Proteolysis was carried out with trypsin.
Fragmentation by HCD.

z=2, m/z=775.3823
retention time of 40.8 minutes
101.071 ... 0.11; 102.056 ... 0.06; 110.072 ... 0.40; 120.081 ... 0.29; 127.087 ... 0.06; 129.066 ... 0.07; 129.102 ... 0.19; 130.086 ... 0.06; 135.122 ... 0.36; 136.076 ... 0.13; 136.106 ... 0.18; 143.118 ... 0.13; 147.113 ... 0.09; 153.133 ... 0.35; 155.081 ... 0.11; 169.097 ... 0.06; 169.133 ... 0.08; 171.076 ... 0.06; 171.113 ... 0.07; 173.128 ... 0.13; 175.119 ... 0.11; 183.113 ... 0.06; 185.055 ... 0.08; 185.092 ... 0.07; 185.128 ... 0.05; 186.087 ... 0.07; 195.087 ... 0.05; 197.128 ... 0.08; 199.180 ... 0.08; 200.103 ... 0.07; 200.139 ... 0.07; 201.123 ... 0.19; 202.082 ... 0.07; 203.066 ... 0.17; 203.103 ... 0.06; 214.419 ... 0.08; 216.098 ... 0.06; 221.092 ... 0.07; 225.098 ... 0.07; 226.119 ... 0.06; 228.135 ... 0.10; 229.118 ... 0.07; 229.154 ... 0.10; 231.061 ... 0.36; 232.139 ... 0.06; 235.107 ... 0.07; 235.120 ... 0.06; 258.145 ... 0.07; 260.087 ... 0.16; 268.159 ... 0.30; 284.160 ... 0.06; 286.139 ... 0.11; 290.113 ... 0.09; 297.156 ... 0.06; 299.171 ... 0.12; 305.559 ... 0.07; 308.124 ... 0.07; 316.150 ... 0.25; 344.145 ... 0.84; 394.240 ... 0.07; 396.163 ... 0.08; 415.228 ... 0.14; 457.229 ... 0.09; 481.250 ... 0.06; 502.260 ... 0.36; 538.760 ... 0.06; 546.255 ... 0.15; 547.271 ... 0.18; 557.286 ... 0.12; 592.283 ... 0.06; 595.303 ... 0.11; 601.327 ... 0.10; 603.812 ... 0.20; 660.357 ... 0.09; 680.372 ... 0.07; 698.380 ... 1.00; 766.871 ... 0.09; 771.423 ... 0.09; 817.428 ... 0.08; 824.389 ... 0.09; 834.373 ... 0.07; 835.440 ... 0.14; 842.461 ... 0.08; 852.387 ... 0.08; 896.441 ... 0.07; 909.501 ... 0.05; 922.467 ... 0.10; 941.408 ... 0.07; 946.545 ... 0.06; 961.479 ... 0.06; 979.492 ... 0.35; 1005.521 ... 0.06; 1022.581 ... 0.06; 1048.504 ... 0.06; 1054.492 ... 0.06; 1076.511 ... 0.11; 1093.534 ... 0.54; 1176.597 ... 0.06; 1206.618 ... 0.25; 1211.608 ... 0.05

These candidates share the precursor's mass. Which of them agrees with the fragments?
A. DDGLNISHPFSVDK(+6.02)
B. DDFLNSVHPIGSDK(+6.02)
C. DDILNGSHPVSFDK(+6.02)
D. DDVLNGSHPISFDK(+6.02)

C, peptide DDILNGSHPVSFDK(+6.02).

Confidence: 99%
Matched peaks: y1 = 153.13, y2 = 268.16, y3 = 415.23, y4 = 502.26, y5 = 601.33, y6 = 698.38, y7 = 835.44, y8 = 922.47, y9 = 979.49, y10 = 1093.53, y10 2+ = 547.27, y11 = 1206.62, y11 2+ = 603.81, y12 2+ = 660.36, b2 = 231.06, b3 = 344.15, b4 = 457.23, b8 = 852.39, b10 = 1048.50, y1-H2O = 135.12, y1-NH3 = 136.11, y6-H2O = 680.37, y7-H2O = 817.43, y9-H2O = 961.48, y10-NH3 = 1076.51, y10-NH3 2+ = 538.76, y11-NH3 2+ = 595.30, b8-H2O = 834.37, a2 = 203.07, a3 = 316.15, a8 = 824.39, p-NH3 2+ = 766.87, internal PV-CO = 169.13, internal PV = 197.13, internal LN-CO = 200.14, internal DI-CO = 201.12, internal SH = 225.10, internal LN = 228.14, internal DI = 229.12, internal SF = 235.11, internal HP = 235.12, internal PVS = 284.16, internal NGSH = 396.16, internal PVSFD = 546.26, imm. H = 110.07, imm. F = 120.08